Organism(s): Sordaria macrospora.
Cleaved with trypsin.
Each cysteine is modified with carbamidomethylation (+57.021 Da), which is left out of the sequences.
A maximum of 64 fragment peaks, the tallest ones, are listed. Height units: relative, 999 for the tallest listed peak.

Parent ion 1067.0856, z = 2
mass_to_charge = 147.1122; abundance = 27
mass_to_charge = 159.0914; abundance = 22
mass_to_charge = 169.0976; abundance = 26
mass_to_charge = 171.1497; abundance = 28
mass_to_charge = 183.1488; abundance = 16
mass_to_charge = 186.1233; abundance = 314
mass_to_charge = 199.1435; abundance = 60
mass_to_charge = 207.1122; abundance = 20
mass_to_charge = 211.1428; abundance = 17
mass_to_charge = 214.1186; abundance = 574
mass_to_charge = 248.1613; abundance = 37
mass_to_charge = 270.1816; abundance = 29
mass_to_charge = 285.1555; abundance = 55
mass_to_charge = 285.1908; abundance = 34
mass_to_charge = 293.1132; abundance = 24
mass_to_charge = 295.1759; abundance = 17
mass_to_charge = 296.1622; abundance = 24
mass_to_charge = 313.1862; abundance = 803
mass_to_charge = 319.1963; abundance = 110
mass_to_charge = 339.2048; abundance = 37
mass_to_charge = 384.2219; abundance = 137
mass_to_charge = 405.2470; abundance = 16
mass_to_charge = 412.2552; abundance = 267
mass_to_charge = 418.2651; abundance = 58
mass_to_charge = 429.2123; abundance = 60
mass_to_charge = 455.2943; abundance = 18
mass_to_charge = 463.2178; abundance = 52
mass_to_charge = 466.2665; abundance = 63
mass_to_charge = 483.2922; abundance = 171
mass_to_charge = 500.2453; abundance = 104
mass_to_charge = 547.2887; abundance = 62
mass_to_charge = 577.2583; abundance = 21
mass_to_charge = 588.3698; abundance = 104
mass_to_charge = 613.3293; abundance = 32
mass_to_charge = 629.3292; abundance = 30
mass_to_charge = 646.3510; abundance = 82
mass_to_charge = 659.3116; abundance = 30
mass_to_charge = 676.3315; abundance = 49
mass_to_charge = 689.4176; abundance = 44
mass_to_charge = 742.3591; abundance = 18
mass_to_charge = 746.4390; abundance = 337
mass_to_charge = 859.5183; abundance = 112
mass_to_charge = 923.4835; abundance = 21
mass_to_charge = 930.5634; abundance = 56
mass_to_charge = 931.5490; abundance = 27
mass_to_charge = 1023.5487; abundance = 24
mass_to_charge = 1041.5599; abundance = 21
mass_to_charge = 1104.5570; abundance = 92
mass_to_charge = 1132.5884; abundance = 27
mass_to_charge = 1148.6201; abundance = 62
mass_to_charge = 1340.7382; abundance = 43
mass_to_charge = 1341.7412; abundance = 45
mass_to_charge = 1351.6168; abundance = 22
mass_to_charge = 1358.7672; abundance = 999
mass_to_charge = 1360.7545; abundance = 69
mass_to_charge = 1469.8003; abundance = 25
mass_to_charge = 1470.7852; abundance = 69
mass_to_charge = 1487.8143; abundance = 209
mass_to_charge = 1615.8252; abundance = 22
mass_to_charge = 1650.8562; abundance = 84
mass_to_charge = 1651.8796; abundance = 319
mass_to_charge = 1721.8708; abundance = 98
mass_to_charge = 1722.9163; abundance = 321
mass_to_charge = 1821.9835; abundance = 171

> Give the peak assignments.
  147.1122 y_1
  248.1613 y_2
  319.1963 y_3
  418.2651 y_4
  588.3698 y_6
  689.4176 y_7
  746.4390 y_8
  859.5183 y_9
  930.5634 y_10
  1148.6201 y_11
  1358.7672 y_13
  1487.8143 y_14
  1650.8562 y_15
  214.1186 b_2
  313.1862 b_3
  412.2552 b_4
  483.2922 b_5
  646.3510 b_6
  1340.7382 y_13-18
  1341.7412 y_13-17
  1469.8003 y_14-18
  1470.7852 y_14-17
  295.1759 b_3-18
  296.1622 b_3-17
  466.2665 b_5-17
  629.3292 b_6-17
  186.1233 a_2
  285.1908 a_3
  455.2943 a_5
  171.1497 int VV-28
  183.1488 int PI-28
  199.1435 int VV
  211.1428 int PI
  270.1816 int VVA
  293.1132 int YE
  429.2123 int PIW(diox)
  463.2178 int VAYE
  500.2453 int PIW(diox)A
  613.3293 int PIW(diox)AI
  159.0914 immonium W

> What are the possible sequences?
- NVVVAYEPIW(diox)AIGTGLVATK 90%

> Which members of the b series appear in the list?
b2, b3, b4, b5 and b6.